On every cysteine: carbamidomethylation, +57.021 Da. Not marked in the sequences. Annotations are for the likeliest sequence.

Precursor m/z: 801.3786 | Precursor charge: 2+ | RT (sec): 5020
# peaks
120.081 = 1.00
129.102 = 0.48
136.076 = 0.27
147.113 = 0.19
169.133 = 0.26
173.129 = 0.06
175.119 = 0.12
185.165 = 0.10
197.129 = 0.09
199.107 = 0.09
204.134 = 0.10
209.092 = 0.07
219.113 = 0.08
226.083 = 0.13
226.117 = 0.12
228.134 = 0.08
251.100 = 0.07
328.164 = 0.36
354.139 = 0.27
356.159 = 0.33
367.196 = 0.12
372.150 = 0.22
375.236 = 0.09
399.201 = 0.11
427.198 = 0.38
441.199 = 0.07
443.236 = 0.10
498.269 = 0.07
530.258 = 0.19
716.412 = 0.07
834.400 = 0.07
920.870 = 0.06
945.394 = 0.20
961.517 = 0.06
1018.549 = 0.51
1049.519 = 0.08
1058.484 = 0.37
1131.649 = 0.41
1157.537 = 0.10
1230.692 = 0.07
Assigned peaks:
147.11	y1
204.13	y2
367.20	y3
530.26	y4
945.39	y8
1058.48	y9
1157.54	y10
129.10	y1-H2O
209.09	b2-H2O
356.16	b3-H2O
427.20	b4-H2O
199.11	a2
219.11	internal FA
228.13	internal IN
120.08	Imm-F
136.08	Imm-Y
Peptide: EPFAVINADDYYGK
Confidence: 99%
Mods: none
Bond coverage: 7 of 13
Measured neutral mass: 1600.743 Da

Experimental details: Conditions of this sample: organism: human gut metagenome; material: feces. Proteolysis was carried out with trypsin. Instrument | Q Exactive HF.